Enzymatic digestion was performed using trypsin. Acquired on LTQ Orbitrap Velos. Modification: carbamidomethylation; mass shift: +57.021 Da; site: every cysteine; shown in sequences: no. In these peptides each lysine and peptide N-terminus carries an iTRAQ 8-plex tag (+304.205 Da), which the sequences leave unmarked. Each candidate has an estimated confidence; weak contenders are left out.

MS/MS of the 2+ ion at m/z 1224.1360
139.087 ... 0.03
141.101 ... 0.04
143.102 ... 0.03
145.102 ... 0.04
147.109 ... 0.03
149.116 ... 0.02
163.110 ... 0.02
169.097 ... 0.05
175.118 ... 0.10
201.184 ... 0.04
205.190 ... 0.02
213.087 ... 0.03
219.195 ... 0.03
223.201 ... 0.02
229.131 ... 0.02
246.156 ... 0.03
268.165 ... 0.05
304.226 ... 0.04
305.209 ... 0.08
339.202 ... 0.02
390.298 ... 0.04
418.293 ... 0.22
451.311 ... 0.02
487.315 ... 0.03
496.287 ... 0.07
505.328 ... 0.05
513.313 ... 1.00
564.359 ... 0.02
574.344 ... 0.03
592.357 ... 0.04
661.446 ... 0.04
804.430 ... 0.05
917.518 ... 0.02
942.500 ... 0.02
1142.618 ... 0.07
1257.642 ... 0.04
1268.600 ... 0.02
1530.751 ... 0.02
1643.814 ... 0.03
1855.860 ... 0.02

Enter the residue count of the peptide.
Residue count: 21.

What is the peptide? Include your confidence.
ISSPDLSADDSLSNLDPAVAR
Assignment confidence: 99%

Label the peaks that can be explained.
PA-28 internal 141.101, PA internal 169.097, y1 175.118, PD internal 213.087, y2-17 229.131, y2 246.156, PAV internal 268.165, intact tag 305.209, PAVA internal 339.202, a1 390.298, b1 418.293, b2-18 487.315, y5-17 496.287, b2 505.328, y5 513.313, a3 564.359, b3-18 574.344, b3 592.357, b5 804.430, b6 917.518, y9 942.500, y11 1142.618, y12 1257.642, y15 1530.751, y16 1643.814